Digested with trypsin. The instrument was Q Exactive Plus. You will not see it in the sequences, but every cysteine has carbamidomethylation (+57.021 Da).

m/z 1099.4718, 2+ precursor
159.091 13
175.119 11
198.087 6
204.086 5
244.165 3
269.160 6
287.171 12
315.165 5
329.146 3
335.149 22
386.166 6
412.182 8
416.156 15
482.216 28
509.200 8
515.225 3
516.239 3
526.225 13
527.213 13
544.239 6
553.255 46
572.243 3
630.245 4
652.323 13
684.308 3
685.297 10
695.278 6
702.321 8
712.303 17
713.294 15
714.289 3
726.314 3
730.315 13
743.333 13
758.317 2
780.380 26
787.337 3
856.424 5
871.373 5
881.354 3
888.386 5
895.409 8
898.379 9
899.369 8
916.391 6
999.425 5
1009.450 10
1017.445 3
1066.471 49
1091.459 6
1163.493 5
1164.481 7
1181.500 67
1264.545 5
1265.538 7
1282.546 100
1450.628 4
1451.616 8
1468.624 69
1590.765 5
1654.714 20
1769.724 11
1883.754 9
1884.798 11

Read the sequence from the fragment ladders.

The precursor ion at m/z 1099.4718 carries charge 2+, so its neutral mass is 2196.929 Da.

y ladder, starting at 19.018 for water plus a proton, read from the C-terminus:
y1 175.119: +156.101 = R
y2 335.149: +160.030 = C(+57.02)
y3 482.216: +147.067 = F
y4 553.255: +71.039 = A
y5 652.323: +99.068 = V
y6 780.380: +128.057 = Q
y7 895.409: +115.029 = D
y8 1009.450: +114.041 = N
y9 1066.471: +57.021 = G
y10 1181.500: +115.029 = a mass that would fit D
y11 1282.546: +101.046 = T
y12 1468.624: +186.078 = W
y13 1654.714: +186.090 = W
y14 1769.724: +115.010 = D
From the last y ion up to MH+: 428.21 = a stretch of undetermined residues

b series, reading in from the N-terminus, initial value a proton (1.007):
b 315.165: +314.158 = a gap that may be K + W, or Q + W (this step gives no order)
b 544.239: +229.074 = a gap that may be D + N (this step gives no order)
b 730.315: +186.076 = W
b 916.391: +186.076 = W
b 1017.445: +101.054 = T

Across the two ladders, b 315.165 to the complement of y 1769.724: 114.05 = N

The steps fix [314.158]NDWWT[115.029]GNDQVAFCR, where a mass stands for residues that they leave open.

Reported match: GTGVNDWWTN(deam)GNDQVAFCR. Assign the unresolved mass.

Gap 314.158 -> GTGV (314.159)
Gap 115.029 -> N(deam) (115.027)
Peptide mass: 2196.928 Da (calculated).

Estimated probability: 99%
Explained peaks: immonium W 159.09 | y1 175.12 | b3-H2O 198.09 | a4 287.17 | b4 315.17 | internal VND 329.15 | y2 335.15 | internal GVND 386.17 | b5-NH3 412.18 | internal NDW 416.16 | y3 482.22 | internal VNDW 515.23 | a6 516.24 | b6-H2O 526.23 | b6-NH3 527.21 | b6 544.24 | y4 553.26 | y5 652.32 | a7 702.32 | b7-H2O 712.30 | b7-NH3 713.29 | b7 730.32 | y6 780.38 | y7 895.41 | b8-H2O 898.38 | b8-NH3 899.37 | b8 916.39 | b9-H2O 999.43 | y8 1009.45 | b9 1017.45 | y9 1066.47 | y10-H2O 1163.49 | y10-NH3 1164.48 | y10 1181.50 | y11-H2O 1264.55 | y11-H2O M+1 1265.54 | y11 1282.55 | y12 1468.62 | y13 1654.71 | y14 1769.72